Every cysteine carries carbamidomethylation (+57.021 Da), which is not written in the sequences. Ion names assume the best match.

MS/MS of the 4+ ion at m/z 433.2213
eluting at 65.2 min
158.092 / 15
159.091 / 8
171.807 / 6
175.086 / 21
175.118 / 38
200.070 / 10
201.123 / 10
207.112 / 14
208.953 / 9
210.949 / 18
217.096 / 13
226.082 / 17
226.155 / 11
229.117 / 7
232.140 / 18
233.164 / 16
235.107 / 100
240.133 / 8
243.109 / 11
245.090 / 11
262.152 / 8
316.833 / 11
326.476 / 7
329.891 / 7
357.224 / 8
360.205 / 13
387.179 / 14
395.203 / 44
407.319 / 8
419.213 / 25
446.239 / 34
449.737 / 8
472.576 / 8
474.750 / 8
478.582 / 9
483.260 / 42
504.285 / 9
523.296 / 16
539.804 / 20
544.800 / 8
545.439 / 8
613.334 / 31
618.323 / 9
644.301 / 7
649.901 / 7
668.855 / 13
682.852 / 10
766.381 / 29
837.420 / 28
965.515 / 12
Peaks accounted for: {"y1": 175.118, "y2": 232.140, "y3": 395.203, "y4": 523.296, "y4(2+)": 262.152, "y6": 766.381, "y7": 837.420, "y7(2+)": 419.213, "y8": 965.515, "y8(2+)": 483.260, "y9(2+)": 539.804, "y9(3+)": 360.205, "y10(2+)": 613.334, "y1-NH3": 158.092, "y8-NH3(2+)": 474.750, "y11-NH3(2+)": 668.855, "b2-H2O": 245.090, "a2": 235.107, "int NQ": 243.109}
Likeliest peptide: DFNQFIKANEKYGR [99%]
Formula: C78H116N22O23
Calculated mass: 1728.8584 Da
Precursor error: -1.3 ppm
From protein: SWI/SNF-related matrix-associated actin-dependent regulator of chromatin subfamily A member 1 (SMARCA1, P28370)
Location: 852-865
Observed mass: 1728.856 Da
Residues the ladder does not order: D1-Q4, N9-E10

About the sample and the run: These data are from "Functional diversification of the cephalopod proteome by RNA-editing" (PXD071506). Species listed for the study: Homo sapiens and Doryteuthis pealeii. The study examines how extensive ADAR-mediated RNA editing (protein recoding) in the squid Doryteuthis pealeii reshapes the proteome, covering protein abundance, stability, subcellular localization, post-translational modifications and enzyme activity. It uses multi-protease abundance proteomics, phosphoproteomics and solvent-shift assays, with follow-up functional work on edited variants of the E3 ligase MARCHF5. The digest was prepared with trypsin. Instrument: Orbitrap Exploris 480, HCD.